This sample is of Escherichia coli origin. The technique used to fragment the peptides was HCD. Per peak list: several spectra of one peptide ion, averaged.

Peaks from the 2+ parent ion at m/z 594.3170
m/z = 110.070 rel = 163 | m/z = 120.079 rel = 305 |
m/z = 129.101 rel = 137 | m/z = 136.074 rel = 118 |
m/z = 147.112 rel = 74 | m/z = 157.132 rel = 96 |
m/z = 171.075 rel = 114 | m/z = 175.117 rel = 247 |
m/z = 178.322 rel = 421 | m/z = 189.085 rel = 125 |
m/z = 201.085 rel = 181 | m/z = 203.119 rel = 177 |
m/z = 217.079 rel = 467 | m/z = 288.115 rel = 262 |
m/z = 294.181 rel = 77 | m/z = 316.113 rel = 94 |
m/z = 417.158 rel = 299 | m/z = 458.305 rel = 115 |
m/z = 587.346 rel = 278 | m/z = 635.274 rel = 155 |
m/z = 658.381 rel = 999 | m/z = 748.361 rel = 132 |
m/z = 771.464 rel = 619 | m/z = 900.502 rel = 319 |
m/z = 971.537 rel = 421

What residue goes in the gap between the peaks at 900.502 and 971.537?
Spacing 71.035 -> alanine (A), residue mass 71.037.

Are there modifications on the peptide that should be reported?
Modifications to report: none.

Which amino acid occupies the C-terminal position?
R, arginine.

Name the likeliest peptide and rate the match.
TDAEIAEVLAR
Reliability: high, 99%
Other candidates: n/a

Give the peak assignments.
ion	m/z
y6+	658.381
y7+	771.464
b2+	217.079
y9+	971.537
y8+	900.502
b4+	417.158
y5+	587.346
b3+	288.115
y1+	175.117
int(AE)	201.085
a2+	189.085
y4+	458.305
int(DAE)	316.113